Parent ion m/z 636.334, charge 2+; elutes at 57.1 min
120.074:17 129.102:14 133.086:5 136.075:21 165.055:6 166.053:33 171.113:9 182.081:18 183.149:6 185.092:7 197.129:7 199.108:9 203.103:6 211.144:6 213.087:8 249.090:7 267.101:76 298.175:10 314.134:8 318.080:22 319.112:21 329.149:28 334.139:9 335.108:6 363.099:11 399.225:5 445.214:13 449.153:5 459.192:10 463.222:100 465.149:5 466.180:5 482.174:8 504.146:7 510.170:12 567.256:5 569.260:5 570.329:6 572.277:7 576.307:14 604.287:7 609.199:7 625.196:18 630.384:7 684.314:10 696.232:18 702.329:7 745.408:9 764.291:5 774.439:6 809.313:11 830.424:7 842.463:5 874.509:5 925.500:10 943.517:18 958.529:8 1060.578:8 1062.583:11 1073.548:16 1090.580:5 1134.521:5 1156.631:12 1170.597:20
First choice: TPDSSTLKIFY, very high
Molecular formula: C59H90N12O19
Calculated monoisotopic mass: 1270.6445 Da
Neutral mass: 1270.653 Da
Order not fixed by the main ion series: S4-L7
Explained peaks: y1 (182.081); y2 (329.149); y4 (570.329); y8 (958.529); y9 (1073.548); y10 (1170.597); b2 (199.108); b3 (314.134); b7 (702.329); b8 (830.424); b9 (943.517); b10 (1090.580); b7-H2O (684.314); b9-H2O (925.500); a2 (171.113); a10 (1062.583); immonium Y (136.075)

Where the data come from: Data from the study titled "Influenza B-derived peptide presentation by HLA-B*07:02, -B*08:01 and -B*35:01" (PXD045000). Origin (species): Homo sapiens. Conditions of this sample: strain: C1R.B*35:01; material: B-lymphoblastoid cells; genotype: transfected with HLA-B*35:01; treatment: uninfected; extract: HLA class I peptides immunopurified with W6/32 antibody; fraction: pool 5. The peptides were analyzed without enzymatic digestion. Spectra were acquired on Q Exactive.